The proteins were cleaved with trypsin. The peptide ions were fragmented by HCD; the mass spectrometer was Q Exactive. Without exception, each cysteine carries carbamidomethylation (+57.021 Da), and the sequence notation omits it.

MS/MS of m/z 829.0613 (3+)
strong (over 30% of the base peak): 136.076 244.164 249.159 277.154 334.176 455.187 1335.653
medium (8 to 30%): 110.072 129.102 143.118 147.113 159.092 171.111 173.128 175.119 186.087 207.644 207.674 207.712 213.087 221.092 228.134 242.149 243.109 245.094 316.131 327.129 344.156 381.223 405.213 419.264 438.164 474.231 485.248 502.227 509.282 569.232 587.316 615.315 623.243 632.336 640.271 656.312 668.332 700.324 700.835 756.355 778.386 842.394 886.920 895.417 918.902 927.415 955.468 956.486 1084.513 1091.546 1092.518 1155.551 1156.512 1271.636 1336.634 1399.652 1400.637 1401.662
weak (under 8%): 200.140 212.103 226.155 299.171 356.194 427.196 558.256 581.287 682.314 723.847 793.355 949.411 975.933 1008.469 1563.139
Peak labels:
y1 147.113
y2 244.164
y3 381.223
y5 509.282
y6 656.312
y7 842.394
y8 955.468
y9 1084.513
y10 1155.551
y12 1399.652
y12²⁺ 700.324
y16²⁺ 927.415
b2 277.154
b3 334.176
b6 632.336
b13 1401.662
y1-H2O 129.102
y2-H2O 226.155
y12-CH4SO 1335.653
y16-CH4SO²⁺ 895.417
y16-NH3²⁺ 918.902
y17-NH3²⁺ 975.933
b6-NH3 615.315
a2 249.159
GI-CO internal 143.118
GI internal 171.111
AN internal 186.087
NP internal 212.103
PD internal 213.087
YG internal 221.092
GIA internal 242.149
NQ internal 243.109
PM(+15.99) internal 245.094
IAN internal 299.171
PM(+15.99)A internal 316.131
NPD internal 327.129
GIAN internal 356.194
YGIA internal 405.213
PDNQ internal 455.187
PM(+15.99)AEL internal 558.256
imm. H 110.072
imm. Y 136.076
imm. W 159.092
Top hit: LYGIANPDNQPM(+15.99)AELWM(+15.99)GAHPK - 99%
Molecular formula: C110H165N29O33S2; Theoretical neutral mass: 2484.1566 Da; Explained intensity: 70%; Bond coverage: 13 of 21; Observed mass: 2484.162 Da